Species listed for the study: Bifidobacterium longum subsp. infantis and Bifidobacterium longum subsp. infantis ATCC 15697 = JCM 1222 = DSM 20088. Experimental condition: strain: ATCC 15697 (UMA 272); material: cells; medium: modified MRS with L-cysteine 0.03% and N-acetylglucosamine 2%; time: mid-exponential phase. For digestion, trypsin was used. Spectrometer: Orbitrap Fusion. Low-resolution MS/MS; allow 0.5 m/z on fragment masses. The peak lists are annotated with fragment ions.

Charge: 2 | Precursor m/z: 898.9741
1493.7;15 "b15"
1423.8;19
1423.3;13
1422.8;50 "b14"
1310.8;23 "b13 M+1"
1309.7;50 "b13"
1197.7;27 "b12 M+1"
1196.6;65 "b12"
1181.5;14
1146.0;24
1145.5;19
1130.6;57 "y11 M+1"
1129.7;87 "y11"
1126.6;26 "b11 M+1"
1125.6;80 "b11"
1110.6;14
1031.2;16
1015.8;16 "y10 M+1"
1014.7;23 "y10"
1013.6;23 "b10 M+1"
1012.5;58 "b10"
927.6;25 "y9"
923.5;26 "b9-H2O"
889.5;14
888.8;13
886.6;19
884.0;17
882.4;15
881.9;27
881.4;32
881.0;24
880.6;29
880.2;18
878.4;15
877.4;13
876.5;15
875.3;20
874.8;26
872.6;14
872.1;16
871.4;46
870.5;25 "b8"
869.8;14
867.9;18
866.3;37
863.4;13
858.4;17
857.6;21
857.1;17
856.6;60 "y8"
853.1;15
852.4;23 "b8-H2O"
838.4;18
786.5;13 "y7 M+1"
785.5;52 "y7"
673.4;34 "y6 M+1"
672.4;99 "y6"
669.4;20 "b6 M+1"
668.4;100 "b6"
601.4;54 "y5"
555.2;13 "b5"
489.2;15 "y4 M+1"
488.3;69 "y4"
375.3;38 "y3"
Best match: (pyro)-QTIDNIDSAAIALLAER 99%
Mods: cyclisation to pyroglutamate on the N-terminus
Formula: C77H129N21O28
Explained intensity: 66%
Cleavages seen: 11 of 16
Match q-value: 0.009
Source protein: Chorismate mutase (Blon_0273, B7GTV8)
Location: 36-52
Neutral mass: 1795.934 Da